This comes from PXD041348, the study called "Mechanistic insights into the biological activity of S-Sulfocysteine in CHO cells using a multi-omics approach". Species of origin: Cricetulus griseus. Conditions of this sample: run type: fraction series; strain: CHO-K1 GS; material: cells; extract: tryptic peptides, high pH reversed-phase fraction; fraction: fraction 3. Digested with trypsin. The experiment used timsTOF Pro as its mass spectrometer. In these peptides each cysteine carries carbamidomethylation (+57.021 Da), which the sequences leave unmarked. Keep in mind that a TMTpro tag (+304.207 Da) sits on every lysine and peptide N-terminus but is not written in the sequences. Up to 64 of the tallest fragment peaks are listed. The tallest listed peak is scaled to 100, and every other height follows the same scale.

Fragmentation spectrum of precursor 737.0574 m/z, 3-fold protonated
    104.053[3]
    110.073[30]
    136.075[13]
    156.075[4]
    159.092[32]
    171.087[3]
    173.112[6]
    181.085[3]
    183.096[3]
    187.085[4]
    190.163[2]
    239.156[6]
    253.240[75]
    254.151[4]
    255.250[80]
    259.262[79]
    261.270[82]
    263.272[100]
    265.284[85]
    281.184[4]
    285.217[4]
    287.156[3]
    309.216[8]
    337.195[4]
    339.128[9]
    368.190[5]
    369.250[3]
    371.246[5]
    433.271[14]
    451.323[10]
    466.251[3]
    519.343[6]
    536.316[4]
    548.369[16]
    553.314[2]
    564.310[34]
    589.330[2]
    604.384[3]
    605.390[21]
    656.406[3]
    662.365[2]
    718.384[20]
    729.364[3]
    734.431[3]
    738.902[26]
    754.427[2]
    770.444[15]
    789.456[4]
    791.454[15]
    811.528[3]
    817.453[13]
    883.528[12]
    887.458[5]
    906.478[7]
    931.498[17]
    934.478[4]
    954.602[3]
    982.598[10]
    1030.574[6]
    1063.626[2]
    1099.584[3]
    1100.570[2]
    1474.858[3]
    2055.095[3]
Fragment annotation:
- 451.323: y1
- 548.369: y2
- 605.390: y3
- 734.431: y4
- 791.454: y5
- 906.478: y6
- 433.271: b1
- 564.310: b2
- 718.384: b4
- 817.453: b5
- 931.498: b6
- 1099.584: b8-18
- 1100.570: b8-17
- 536.316: a2
- 789.456: a5
- 254.151: int. PGV
- 368.190: int. PGVN
- 104.053: imm(M)
- 159.092: imm(W)
Best candidate: QMPGVNVSWDGEGPK
ID confidence: secure, 99%
Next best: -
Modified residues: only the fixed ones; Monoisotopic mass: 2208.1494 Da; Mass error: +0.4 ppm; Matched intensity: 24%; Cleavages seen: 11 of 14; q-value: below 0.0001; Residues whose order the peaks leave open: P3-G4, V7-W9